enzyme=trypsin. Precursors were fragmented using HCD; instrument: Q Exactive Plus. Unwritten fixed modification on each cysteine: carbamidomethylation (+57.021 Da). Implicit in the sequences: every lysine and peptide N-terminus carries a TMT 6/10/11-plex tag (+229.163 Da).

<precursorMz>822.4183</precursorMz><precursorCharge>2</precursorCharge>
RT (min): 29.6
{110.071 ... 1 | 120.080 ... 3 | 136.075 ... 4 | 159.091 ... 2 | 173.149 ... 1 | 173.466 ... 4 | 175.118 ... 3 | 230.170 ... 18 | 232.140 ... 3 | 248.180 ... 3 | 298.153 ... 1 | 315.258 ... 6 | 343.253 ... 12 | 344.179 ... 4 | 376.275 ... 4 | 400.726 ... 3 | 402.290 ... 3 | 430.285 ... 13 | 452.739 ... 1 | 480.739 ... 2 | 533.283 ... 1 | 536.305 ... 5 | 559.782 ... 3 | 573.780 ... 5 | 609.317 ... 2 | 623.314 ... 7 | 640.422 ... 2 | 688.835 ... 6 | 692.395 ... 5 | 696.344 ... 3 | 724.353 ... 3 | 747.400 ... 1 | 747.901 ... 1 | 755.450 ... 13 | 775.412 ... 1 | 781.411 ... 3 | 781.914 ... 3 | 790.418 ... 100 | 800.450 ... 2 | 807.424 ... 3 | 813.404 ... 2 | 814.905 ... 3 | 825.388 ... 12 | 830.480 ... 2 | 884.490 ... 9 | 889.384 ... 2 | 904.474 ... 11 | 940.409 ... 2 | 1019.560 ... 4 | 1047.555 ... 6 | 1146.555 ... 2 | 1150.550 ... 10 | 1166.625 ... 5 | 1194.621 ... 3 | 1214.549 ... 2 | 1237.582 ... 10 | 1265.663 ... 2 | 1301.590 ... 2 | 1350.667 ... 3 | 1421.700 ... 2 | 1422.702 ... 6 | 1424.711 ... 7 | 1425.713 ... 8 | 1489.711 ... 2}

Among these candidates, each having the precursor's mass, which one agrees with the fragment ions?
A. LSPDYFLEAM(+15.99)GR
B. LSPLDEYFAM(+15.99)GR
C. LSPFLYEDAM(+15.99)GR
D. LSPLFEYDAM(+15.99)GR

Answer: B (LSPLDEYFAM(+15.99)GR). Matches among the b and y ions: 8 for A, 13 for B, 8 for C and 9 for D.

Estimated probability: 99%
What each peak is:
m/z 175.12: y1
m/z 232.14: y2
m/z 889.38: y7
m/z 1214.55: y10
m/z 1301.59: y11
m/z 343.25: b1
m/z 430.29: b2
m/z 640.42: b4
m/z 755.45: b5
m/z 884.49: b6
m/z 1047.56: b7
m/z 1194.62: b8
m/z 1265.66: b9
m/z 533.28: y5-CH4SO
m/z 696.34: y6-CH4SO
m/z 825.39: y7-CH4SO
m/z 940.41: y8-CH4SO
m/z 1150.55: y10-CH4SO
m/z 1237.58: y11-CH4SO
m/z 315.26: a1
m/z 402.29: a2
m/z 1019.56: a7
m/z 1166.63: a8
m/z 790.42: prec-CH4SO 2+
m/z 813.40: prec-H2O 2+
m/z 120.08: imm F
m/z 136.08: imm Y
m/z 230.17: whole tag